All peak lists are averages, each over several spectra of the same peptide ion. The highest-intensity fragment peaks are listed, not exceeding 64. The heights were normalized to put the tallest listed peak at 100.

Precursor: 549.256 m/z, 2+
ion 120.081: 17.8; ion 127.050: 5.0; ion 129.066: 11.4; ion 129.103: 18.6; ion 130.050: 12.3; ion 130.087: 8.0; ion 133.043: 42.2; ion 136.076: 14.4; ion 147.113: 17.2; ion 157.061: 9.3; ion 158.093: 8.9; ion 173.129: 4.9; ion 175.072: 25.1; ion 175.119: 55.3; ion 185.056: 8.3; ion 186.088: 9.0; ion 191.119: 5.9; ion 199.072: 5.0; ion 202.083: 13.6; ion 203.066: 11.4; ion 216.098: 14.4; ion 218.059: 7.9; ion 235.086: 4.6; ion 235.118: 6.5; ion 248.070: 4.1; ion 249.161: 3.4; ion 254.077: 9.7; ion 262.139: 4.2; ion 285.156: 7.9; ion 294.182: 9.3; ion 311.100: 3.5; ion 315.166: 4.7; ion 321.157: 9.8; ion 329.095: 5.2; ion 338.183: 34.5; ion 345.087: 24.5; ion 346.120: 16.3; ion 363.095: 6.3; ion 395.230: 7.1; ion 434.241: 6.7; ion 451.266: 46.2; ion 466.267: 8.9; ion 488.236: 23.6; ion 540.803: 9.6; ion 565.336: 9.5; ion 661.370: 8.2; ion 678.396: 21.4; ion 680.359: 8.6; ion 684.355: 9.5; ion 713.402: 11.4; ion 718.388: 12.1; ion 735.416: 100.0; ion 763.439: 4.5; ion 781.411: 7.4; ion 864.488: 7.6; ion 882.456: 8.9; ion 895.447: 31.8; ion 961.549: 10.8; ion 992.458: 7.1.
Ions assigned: {"y6": 735.416, "y1": 175.119, "y3": 451.266, "imm(C(cam))": 133.043, "y2": 338.183, "y7": 895.447, "a2": 175.072, "b3-H2O": 345.087, "y5": 678.396, "internal C(cam)GQ": 346.120, "imm(Y)": 136.076, "y6-NH3": 718.388, "b2": 203.066, "y2-NH3": 321.157, "internal GQ": 186.088, "y1-NH3": 158.093, "b2-H2O": 185.056, "y5-NH3": 661.370, "internal C(cam)G": 218.059, "internal GQV": 285.156, "y3-NH3": 434.241, "b3": 363.095, "internal SC(cam)": 248.070}
Candidate sequences:
1) DSC(cam)GQVLYR (99%)
Modified residues: carbamidomethylation on C3; Protein match: Acetyl-coenzyme A carboxylase carboxyl transferase subunit beta (accD, P0A9Q5); Location: 28-36; Taxon: Escherichia coli; Residues whose order the peaks leave open: D1-S2, Q5-V6

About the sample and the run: Biological source: Escherichia coli. Tandem mass spectra were obtained by HCD.